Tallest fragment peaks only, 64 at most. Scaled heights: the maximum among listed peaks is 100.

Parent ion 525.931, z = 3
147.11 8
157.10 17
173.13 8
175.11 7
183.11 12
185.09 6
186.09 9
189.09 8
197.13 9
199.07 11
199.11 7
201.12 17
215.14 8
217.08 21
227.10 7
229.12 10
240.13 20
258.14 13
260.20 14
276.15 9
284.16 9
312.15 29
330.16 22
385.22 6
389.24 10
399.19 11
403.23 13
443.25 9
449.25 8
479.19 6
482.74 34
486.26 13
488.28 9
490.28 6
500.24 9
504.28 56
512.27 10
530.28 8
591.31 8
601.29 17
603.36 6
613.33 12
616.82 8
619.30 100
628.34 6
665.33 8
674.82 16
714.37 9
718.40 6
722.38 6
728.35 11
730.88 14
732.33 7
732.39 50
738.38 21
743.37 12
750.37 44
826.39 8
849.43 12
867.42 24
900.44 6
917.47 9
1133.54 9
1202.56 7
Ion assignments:
y5	619.30
y4	504.28
y6	732.39
b3-H2O	312.15
b3	330.16
int. SE	217.08
y5-H2O	601.29
b2	201.12
y3	403.23
y4-H2O	486.26
b2-H2O	183.11
int. SE-H2O	199.07
int. ID	229.12
b5-H2O	512.27
int. GQ	186.09
y8	917.47
b4	443.25
int. TL-H2O	197.13
y10	1133.54
y6-H2O	714.37
int. TL	215.14
b8-H2O	826.39
a2	173.13
int. SE-CO	189.09
b5	530.28
y3-H2O	385.22
y8-NH3	900.44
Candidate sequences: {"ISELSEGQIDTLRD": 0.99}
Mods: none | Calculated monoisotopic mass: 1574.7788 Da | Cleavages seen: 9 of 13 | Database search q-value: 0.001 | Stretches of unproven order: I1-S2, G7-Q8, L12-D14

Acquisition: Proteins were cut into peptides with trypsin. The mass spectrometer used was Orbitrap Fusion Lumos, with HCD as the fragmentation method.